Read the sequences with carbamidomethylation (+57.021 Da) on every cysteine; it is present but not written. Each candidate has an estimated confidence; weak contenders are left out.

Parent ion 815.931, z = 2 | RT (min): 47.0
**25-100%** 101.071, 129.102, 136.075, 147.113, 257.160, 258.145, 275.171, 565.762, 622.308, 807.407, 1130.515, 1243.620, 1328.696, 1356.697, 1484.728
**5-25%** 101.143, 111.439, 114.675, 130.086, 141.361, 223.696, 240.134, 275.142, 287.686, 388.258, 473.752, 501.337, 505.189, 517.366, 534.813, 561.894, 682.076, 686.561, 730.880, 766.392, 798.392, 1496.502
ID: VAYNDRPNAELIQK 0.99
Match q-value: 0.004 | Observed mass: 1629.847 Da
Assignments: 147.113 (y_1), 275.171 (y_2), 388.258 (y_3), 501.337 (y_4), 534.813 (y_9^2), 730.880 (y_12^2), 766.392 (y_13^2), 1130.515 (b_10), 565.762 (b_10^2), 1243.620 (b_11), 622.308 (b_11^2), 1356.697 (b_12), 1484.728 (b_13), 129.102 (y_1-H2O), 130.086 (y_1-NH3), 257.160 (y_2-H2O), 258.145 (y_2-NH3), 798.392 (b_7-H2O), 1328.696 (a_12), 807.407 (prec-NH3^2), 101.071 (Imm-Q), 136.075 (Imm-Y)

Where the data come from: The analysed material came from Marchantia polymorpha. Sample details: run type: fraction series; material: thallus with rhizoids; pooled conditions: Tak-1, Tak-2, Mpfer-1, Mpmri-1; extract: strong cation exchange fractionation; fraction: SCX fraction 8. The protease here was trypsin. Recorded with HCD fragmentation (instrument: Q Exactive Plus).